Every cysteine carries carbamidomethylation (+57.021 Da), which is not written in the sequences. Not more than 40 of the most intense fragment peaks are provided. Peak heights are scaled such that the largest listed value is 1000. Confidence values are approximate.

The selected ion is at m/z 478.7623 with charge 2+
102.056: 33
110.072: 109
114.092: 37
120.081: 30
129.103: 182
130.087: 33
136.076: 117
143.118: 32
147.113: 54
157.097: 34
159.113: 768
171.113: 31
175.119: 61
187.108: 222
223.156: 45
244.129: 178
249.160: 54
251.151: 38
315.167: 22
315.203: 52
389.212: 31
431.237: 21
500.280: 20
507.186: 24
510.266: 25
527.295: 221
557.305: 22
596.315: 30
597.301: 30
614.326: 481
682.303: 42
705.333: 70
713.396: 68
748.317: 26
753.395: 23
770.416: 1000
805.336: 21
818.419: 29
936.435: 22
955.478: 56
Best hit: SVGVSPTGPR
Match confidence: confident
Chemical formula: C40H69N13O14; Calculated monoisotopic mass: 955.5087 Da; Precursor mass error: +1.4 ppm; Matched intensity: 76%; Bonds covered: 5 of 9; From protein: Uncharacterized protein (Tb03.5L5.570, Q580T8); Position in protein: 73-82; Taxon: Trypanosoma brucei; Order not shown by the fragments: S1-V2, P6-P9
Peaks accounted for:
  175.12 y1+
  527.30 y5+
  614.33 y6+
  713.40 y7+
  770.42 y8+
  187.11 b2+
  244.13 b3+
  510.27 y5-NH3+
  596.32 y6-H2O+
  597.30 y6-NH3+
  753.40 y8-NH3+
  159.11 a2+
  129.10 internal VG-CO
  157.10 internal VG

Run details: Source species: Trypanosoma brucei. Digest: trypsin. Run on Q Exactive. Fragment peaks have been charge-reduced to 1+ wherever their charge could be determined.